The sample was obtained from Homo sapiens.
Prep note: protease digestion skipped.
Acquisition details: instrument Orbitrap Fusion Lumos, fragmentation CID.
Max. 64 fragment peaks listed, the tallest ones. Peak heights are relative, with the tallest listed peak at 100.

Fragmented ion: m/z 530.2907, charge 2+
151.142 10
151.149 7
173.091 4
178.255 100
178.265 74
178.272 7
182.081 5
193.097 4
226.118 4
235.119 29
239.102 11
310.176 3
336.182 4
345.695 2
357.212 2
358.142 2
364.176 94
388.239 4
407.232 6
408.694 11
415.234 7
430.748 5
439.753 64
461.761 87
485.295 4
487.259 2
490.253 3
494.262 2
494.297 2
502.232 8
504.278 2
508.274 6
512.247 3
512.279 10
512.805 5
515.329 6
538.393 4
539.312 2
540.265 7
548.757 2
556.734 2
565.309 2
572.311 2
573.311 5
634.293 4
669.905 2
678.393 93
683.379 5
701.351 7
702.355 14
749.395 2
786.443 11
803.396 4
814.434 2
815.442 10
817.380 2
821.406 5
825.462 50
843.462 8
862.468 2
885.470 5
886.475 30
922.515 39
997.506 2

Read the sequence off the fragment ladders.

The neutral mass is 1058.567 Da for the 2+ precursor at m/z 530.2907.

y ladder, starting at 19.018 for water plus a proton, read from the C-terminus:
y1 182.081: +163.063 = Y
y2 239.102: +57.021 = G
y(n) 565.309: +326.207 = an unassigned stretch
y(n) 678.393: +113.084 = L/I
y(n) 825.462: +147.069 = F
y(n) 922.515: +97.053 = P
From the end of the y ladder to the whole peptide (MH+): 137.06 = H

Sequence with mass gaps: HPFL{326.207}GY. Read L as L or I.

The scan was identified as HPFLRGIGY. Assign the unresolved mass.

RGI weighs 326.207, for the gap of 326.207.
Whole peptide: calculated 1058.566 Da, measured 1058.567.

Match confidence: secure, 99%
Marked peaks:
364.176: b3-18
678.393: y6
461.761: y8^2
439.753: b8^2
825.462: y7
922.515: y8
235.119: b2
239.102: y2
182.081: y1
430.748: b8-18^2
345.695: b6-18^2
565.309: y5
Likely also present: ATALEYVYK [z=2] - b2 173.091, y2 310.176, b4 357.212, y4 572.311, y5 701.351, y6 814.434, y7 885.470